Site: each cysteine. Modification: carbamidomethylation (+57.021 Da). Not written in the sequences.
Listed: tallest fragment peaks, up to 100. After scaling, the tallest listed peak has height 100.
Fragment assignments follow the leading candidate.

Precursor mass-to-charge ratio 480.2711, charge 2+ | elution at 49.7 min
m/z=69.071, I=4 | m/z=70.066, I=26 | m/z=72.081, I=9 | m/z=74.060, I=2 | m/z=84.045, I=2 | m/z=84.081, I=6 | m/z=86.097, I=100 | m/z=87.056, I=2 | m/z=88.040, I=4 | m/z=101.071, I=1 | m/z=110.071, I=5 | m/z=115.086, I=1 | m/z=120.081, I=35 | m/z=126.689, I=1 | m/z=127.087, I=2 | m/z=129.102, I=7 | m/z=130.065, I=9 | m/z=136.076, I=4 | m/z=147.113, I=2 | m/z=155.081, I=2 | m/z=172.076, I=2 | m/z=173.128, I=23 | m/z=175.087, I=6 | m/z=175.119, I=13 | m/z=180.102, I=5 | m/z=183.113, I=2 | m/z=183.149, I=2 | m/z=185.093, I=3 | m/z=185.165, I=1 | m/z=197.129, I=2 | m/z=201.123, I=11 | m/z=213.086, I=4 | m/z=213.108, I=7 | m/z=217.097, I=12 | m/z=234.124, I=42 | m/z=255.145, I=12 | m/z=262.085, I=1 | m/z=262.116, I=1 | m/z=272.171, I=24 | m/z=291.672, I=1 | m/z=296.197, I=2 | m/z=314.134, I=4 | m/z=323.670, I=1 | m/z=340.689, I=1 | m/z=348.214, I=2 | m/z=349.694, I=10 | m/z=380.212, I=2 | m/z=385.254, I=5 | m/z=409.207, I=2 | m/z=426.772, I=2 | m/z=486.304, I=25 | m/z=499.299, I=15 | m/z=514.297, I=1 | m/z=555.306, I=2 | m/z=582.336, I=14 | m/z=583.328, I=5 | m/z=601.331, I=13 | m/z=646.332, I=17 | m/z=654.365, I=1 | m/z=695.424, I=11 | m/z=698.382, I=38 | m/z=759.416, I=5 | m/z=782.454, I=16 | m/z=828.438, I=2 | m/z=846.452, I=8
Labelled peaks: 70.066 (immonium P); 86.097 (immonium L/I); 87.056 (immonium N); 173.128 (a2); 175.119 (y1); 183.113 (b2-H2O); 201.123 (b2); 255.145 (y2-NH3); 262.085 (int(M(ox)N)); 272.171 (y2); 291.672 (y5-CH4SO++); 296.197 (b3-H2O); 323.670 (y5++); 348.214 (y6-CH4SO++); 380.212 (y6++); 385.254 (y3); 499.299 (y4); 582.336 (y5-CH4SO); 646.332 (y5); 695.424 (y6-CH4SO); 759.416 (y6); 782.454 (y7-CH4SO); 828.438 (y7-H2O); 846.452 (y7)
Peptide call: ISIM(ox)NLPR
Posterior probability: 99%
Mods: oxidation on M4
Error: +0.7 ppm
Bond coverage: 7 of 7
Protein's organism: Dreissena polymorpha

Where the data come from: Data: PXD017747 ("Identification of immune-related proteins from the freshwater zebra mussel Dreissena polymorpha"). Taxonomy: Dreissena polymorpha. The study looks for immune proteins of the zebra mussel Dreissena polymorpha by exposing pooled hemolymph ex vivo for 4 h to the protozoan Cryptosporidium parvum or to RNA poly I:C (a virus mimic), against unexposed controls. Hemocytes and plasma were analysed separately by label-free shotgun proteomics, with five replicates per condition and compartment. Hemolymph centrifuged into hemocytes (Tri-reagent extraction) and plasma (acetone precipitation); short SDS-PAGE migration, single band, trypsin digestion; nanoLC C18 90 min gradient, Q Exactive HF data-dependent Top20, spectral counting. The protease used was trypsin. The instrument was Q Exactive HF.